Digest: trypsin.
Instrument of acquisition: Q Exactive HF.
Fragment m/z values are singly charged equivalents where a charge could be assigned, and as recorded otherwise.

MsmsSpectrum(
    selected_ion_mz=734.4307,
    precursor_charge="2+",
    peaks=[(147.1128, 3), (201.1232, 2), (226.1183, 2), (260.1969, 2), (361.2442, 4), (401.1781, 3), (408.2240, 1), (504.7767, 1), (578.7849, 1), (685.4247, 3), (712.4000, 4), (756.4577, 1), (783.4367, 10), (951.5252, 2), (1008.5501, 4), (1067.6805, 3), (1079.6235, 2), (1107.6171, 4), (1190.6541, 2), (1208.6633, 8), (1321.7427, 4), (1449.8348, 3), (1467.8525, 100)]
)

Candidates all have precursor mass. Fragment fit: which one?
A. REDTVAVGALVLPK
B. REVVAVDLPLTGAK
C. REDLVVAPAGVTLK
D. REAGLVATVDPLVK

Which one? C, REDLVVAPAGVTLK. b and y ion matches: 4 for A, 2 for B, 15 for C and 2 for D.

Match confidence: 99%
Identified fragments: y1 147.1128, y2 260.1969, y3 361.2442, y7 685.4247, y8 756.4577, y11 1067.6805, b3 401.1781, b6 712.4000, b7 783.4367, b9 951.5252, b10 1008.5501, b10++ 504.7767, b11 1107.6171, b12 1208.6633, b13 1321.7427, b12-H2O 1190.6541, a11 1079.6235, parent 1467.8525, int. PAG 226.1183